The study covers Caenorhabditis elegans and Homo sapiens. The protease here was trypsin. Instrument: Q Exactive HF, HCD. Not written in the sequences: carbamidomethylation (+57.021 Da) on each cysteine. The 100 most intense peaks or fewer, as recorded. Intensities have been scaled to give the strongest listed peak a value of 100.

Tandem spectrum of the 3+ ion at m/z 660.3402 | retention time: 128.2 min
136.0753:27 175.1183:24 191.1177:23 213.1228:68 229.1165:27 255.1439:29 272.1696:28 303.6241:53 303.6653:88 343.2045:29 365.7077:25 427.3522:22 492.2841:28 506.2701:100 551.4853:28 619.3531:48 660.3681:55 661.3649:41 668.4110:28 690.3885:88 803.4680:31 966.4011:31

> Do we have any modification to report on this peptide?
Modifications to report: none.

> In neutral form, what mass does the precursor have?
Neutral mass: 1977.999 Da; formula: (m/z − 1.00728) × 3.

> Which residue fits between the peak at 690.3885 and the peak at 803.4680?
Gap of 113.0795 observed, consistent with residue mass 113.0841 for leucine or isoleucine (L/I).

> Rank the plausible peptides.
LDVSSDSFDPLLALYAPR
ID confidence: confident

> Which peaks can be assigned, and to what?
ion	m/z
y1+	175.1183
y2+	272.1696
y3+	343.2045
y4+	506.2701
y5+	619.3531
y6+	690.3885
y7+	803.4680
b2+	229.1165
b9+	966.4011
y2-NH3+	255.1439
immonium Y	136.0753

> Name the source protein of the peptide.
U7 snRNA-associated Sm-like protein LSm11 (LSM11, P83369, Homo sapiens), residues 24 to 41.

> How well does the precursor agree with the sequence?
The m/z should be 660.3422 in theory, so the error is -3.0 ppm.